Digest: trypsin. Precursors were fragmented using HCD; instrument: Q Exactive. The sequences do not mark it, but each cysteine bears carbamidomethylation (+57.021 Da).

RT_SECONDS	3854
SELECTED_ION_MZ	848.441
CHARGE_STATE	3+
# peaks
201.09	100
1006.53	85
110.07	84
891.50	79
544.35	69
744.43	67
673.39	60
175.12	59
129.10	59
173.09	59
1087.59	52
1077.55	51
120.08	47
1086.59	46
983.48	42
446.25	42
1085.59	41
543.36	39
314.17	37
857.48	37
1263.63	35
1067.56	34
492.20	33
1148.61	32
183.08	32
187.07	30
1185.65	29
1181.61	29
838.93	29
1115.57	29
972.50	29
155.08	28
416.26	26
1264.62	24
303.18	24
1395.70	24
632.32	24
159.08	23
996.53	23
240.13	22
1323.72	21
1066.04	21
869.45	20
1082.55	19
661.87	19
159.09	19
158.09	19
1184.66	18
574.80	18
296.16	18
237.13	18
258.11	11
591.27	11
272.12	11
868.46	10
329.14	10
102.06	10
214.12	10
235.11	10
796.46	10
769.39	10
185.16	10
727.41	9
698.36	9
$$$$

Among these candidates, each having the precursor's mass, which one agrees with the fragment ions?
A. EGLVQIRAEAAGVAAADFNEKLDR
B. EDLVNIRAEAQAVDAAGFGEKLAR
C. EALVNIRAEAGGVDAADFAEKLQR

It's C: EALVNIRAEAGGVDAADFAEKLQR. Count the b and y ions that match: 5 for A, 2 for B and 24 for C.

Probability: 99%
Ion assignments: 102.06 a1; 120.08 imm F; 158.09 y1-NH3; 159.08 internal DA-CO; 173.09 a2; 175.12 y1; 183.08 b2-H2O; 187.07 internal DA; 201.09 b2; 214.12 internal VN; 258.11 internal EAG; 272.12 internal AEA; 296.16 b3-H2O; 303.18 y2; 314.17 b3; 329.14 internal AEAG; 416.26 y3; 446.25 y7 2+; 544.35 y4; 574.80 y10 2+; 632.32 y11 2+; 673.39 y5; 698.36 b14 2+; 727.41 y6-NH3; 744.43 y6; 769.39 b16 2+; 796.46 b7; 891.50 y7; 996.53 b9; 1006.53 y8; 1066.04 y20 2+; 1067.56 b10; 1077.55 y9; 1115.57 y21 2+; 1148.61 y10; 1181.61 b12; 1263.63 y11; 1395.70 b14